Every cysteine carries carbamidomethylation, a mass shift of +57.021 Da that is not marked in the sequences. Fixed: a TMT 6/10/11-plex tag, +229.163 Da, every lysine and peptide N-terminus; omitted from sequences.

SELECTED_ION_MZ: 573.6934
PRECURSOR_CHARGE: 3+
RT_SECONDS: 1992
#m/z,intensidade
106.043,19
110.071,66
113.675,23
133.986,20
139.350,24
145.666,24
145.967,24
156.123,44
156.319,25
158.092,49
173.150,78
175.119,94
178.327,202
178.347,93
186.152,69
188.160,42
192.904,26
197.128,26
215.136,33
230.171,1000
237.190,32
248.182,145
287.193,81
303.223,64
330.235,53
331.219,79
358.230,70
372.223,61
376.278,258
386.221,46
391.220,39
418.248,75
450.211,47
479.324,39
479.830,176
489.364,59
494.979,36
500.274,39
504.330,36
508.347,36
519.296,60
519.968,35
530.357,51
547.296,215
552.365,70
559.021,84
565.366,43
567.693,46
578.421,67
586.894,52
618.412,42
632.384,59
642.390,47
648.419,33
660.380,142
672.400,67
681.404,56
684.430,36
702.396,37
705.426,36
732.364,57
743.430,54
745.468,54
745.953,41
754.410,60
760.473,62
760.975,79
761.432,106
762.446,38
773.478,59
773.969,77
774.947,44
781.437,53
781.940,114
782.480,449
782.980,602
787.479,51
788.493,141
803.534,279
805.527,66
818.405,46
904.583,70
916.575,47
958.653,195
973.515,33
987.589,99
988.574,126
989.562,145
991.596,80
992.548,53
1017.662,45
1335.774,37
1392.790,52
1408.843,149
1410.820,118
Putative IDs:
1. TSEITPQKK | 0.99
Modified residues: only the fixed ones
Molecular formula: C68[13C]12H138N15[15N]3O22
Monoisotopic mass: 1718.0547 Da
Precursor error: +2.1 ppm
Bond coverage: 6 of 8
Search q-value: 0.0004
Source protein: Titin (TTN, Q8WZ42)
Position in protein: 33884-33892
Measured neutral mass: 1718.058 Da
Peaks accounted for:
  230.171 intact tag
  303.223 a1
  331.219 b1
  376.278 y1
  418.248 b2
  479.830 y4++
  519.296 a3
  530.357 y5++
  547.296 b3
  567.693 prec-H2O+++
  586.894 y6++
  632.384 a4
  660.380 b4
  672.400 b8++
  743.430 b5-H2O
  761.432 b5
  958.653 y4

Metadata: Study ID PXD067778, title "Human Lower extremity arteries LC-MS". The sample was prepared from Homo sapiens. Sample conditions: material: lower extremity artery. Peptides were generated by digestion with trypsin. Fragmentation: HCD; instrument: TripleTOF 5600.